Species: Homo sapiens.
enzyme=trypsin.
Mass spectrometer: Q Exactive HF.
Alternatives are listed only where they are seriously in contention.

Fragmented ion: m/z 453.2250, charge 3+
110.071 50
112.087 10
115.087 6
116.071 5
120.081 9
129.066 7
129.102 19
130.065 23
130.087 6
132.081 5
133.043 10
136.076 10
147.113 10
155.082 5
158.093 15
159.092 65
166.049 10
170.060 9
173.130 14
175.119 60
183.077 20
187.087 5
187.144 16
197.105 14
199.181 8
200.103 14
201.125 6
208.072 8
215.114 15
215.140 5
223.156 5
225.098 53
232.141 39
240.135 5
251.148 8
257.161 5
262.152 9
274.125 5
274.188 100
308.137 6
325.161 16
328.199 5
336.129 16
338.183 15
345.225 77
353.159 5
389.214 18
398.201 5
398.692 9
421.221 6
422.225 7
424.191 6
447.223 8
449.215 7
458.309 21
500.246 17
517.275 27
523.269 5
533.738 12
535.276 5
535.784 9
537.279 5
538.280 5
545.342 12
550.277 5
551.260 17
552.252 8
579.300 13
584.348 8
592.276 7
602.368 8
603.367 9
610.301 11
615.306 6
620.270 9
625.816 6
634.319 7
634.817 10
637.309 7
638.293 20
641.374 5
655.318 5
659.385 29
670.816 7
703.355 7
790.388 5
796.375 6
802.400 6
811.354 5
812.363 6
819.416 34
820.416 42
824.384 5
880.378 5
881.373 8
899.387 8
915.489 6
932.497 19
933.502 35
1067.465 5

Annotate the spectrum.
y1	175.119
y2	274.188
y3	389.214
y4	517.275
y5	703.355
y6	790.388
y10²⁺	615.306
b6	655.318
b10²⁺	592.276
y2-NH3	257.161
y4-NH3	500.246
b3-NH3	325.161
b5-H2O	550.277
b5-NH3	551.260
b6-H2O	637.309
b6-NH3	638.293
b9-NH3	1067.465
b9-H2O²⁺	533.738
a2	158.093
precursor-H2O³⁺	447.223
Imm-R-NH3	112.087
Imm-W	159.092

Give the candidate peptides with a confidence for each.
* QGRPQ(+0.98)SWQDVR, 95%